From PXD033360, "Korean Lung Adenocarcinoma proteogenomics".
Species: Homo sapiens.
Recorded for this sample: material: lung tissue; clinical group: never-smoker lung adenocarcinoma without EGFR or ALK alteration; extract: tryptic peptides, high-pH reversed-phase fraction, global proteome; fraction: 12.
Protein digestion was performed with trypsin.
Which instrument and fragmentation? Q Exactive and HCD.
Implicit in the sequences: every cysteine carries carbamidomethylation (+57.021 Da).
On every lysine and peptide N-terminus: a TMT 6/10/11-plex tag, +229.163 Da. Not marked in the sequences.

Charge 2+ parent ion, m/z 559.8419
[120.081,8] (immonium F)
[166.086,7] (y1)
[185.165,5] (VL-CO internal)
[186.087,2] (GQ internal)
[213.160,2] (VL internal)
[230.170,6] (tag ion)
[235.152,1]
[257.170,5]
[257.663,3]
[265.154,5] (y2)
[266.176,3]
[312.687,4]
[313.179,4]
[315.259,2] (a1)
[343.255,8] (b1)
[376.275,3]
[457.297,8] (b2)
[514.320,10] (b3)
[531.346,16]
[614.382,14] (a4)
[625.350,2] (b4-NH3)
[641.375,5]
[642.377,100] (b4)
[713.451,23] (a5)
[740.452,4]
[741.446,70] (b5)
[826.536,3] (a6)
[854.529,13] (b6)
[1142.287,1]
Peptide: LNGQVLVF
P(correct): 0.99
Mods: only the fixed ones
Chemical formula: C50[13C]4H88N11[15N]O13
Monoisotopic mass: 1117.6698 Da
Error: -0.5 ppm
Explained intensity: 85%
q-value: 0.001
From protein: Splicing factor 3A subunit 1 (SF3A1, Q15459)
Organism: Homo sapiens
Neutral mass: 1117.669 Da
Order not fixed by the main ion series: none